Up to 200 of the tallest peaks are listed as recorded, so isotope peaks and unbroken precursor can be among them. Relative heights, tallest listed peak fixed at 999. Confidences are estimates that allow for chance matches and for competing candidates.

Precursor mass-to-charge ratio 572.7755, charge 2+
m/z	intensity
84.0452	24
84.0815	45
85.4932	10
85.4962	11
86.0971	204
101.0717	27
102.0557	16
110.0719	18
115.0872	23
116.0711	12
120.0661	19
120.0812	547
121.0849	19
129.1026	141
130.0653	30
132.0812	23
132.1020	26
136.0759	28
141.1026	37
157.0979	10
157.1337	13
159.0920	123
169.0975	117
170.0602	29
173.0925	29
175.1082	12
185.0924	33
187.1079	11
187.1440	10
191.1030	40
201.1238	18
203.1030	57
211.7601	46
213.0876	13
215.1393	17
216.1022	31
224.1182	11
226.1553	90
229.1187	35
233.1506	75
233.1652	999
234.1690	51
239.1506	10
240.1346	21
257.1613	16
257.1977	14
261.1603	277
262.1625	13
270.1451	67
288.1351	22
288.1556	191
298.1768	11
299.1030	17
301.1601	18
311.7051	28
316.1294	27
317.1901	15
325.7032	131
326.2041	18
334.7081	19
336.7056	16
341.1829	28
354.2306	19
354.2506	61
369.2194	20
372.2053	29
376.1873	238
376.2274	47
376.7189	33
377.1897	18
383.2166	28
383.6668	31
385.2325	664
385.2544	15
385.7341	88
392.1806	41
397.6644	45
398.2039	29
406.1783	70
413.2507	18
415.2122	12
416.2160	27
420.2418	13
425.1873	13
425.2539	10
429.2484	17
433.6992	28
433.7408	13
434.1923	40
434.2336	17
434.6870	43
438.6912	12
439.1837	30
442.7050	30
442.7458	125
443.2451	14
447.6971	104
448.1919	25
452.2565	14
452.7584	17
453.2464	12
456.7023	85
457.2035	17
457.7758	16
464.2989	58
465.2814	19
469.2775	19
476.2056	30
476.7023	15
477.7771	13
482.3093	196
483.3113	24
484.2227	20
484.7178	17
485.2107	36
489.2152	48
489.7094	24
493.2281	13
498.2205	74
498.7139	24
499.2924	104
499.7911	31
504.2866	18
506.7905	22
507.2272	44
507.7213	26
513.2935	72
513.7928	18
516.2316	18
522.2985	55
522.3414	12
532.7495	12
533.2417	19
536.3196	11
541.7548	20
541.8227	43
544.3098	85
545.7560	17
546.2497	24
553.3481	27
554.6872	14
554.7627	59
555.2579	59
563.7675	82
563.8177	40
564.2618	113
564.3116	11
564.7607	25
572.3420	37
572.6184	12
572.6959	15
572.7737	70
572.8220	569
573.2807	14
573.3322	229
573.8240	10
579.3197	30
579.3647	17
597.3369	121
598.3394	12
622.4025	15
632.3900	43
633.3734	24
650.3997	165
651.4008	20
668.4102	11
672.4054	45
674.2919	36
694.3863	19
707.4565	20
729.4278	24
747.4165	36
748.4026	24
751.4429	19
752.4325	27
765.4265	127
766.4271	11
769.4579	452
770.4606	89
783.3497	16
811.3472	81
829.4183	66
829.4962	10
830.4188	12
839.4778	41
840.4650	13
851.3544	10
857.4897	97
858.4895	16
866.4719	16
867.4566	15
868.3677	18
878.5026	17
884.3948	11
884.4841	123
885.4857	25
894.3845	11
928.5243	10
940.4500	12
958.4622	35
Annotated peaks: 132.1020 = y1+, 233.1506 = y2+, 829.4183 = y7+, 415.2122 = y7++, 958.4622 = y8+, 316.1294 = b2+, 674.2919 = b5+, 811.3472 = b6+, 406.1783 = b6++, 456.7023 = b7++, 507.2272 = b8++, 215.1393 = y2-H2O+, 453.2464 = y4-H2O+, 940.4500 = y8-H2O+, 397.6644 = b6-NH3++, 894.3845 = b7-H2O+, 447.6971 = b7-H2O++, 448.1919 = b7-NH3++, 498.2205 = b8-H2O++, 498.7139 = b8-NH3++, 288.1351 = a2+, 783.3497 = a6+, 563.7675 = prec-H2O++, 564.2618 = prec-NH3++, 572.7737 = prec++, 84.0452 = immonium E-H2O, 86.0971 = immonium L/I, 102.0557 = immonium E, 110.0719 = immonium H, 159.0920 = immonium W, 457.2035 = b7++ 13C, 564.7607 = prec-NH3++ 13C, 573.2807 = prec++ 13C, 830.4188 = y7+ 13C
Best hit: WESRDHTTL
Match confidence: confident, 98%
Other possibilities: n/a
Calculated mass: 1143.5309 Da
Error: +4.9 ppm
Intensity explained: 15%
Backbone bonds with an ion: 6 of 8
Protein's organism: Homo sapiens

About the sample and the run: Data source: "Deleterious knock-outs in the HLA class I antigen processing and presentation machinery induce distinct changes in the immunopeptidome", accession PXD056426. In terms of species, the sample is from Homo sapiens. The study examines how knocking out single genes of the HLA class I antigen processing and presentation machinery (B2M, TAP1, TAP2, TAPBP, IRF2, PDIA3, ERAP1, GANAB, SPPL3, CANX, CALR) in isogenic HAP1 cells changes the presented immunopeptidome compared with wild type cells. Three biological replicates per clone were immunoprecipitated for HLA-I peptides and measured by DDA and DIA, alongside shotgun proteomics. The analysis was done without digesting the sample with a protease. Spectra from Q Exactive HF, fragmentation method HCD.